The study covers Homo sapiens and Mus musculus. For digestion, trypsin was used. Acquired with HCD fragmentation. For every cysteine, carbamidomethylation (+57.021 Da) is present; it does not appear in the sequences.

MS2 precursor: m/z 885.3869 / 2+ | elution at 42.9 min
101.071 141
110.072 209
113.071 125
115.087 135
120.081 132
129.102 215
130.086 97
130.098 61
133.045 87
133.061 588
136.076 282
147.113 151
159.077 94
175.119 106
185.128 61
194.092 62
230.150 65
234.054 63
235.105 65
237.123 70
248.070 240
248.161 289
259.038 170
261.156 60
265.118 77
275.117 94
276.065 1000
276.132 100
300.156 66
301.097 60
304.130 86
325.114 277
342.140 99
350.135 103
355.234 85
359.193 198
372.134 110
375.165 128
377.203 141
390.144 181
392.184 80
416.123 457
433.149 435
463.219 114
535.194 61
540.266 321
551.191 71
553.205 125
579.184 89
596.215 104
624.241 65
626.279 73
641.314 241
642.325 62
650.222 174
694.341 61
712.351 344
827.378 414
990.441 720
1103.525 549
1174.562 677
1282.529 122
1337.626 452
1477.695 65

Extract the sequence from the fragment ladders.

Neutral precursor mass: 1768.759 Da, from m/z 885.3869 at charge 2+.

y ions read from the C-terminal end; the starting point is water plus a proton (19.018):
y1 147.113: +128.095 = K
y2 248.161: +101.048 = T
y3 377.203: +129.042 = E
y4 540.266: +163.063 = Y
y5 641.314: +101.048 = T
y6 712.351: +71.037 = A
y7 827.378: +115.027 = D
y8 990.441: +163.063 = Y
y9 1103.525: +113.084 = L/I
y10 1174.562: +71.037 = A
y11 1337.626: +163.064 = Y
From the last y ion up to MH+: 432.14 = residues not identified by this step

Start at 1.007 (a proton) and follow the b series from the N-terminus:
b2 276.065: +275.058 = a gap that fits C(+57.02) + D (order open)
b3 433.149: +157.084 = R(+0.98)
b4 596.215: +163.066 = Y

Reading, N- to C-terminus: <275.058>R(+0.98)YALYDATYETK (unresolved stretches are given as masses). Read L as L or I.

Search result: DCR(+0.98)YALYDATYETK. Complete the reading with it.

275.058: DC(+57.02), 275.058 by calculation
Whole peptide: calculated 1768.761 Da, measured 1768.759.

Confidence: 0.90
Peak identities:
y1 +K: 147.113
y2 +T: 248.161
y3 +E: 377.203
y4 +Y: 540.266
y5 +T: 641.314
y6 +A: 712.351
y7 +D: 827.378
y8 +Y: 990.441
y9 +L: 1103.525
y10 +A: 1174.562
y11 +Y: 1337.626
b2 +DC: 276.065
b3 +R(+0.98): 433.149
b4 +Y: 596.215
y1-H2O: 129.102
y1-NH3: 130.086
y2-H2O: 230.150
y3-H2O: 359.193
y6-H2O: 694.341
y12-NH3: 1477.695
b3-NH3: 416.123
b4-NH3: 579.184
b5-NH3: 650.222
a2: 248.070
int AL: 185.128
int YA: 235.105
int TY-CO: 237.123
int TY: 265.118
int YDA: 350.135
int LYD: 392.184
int ALYD: 463.219
C(cam) immonium: 133.045
Y immonium: 136.076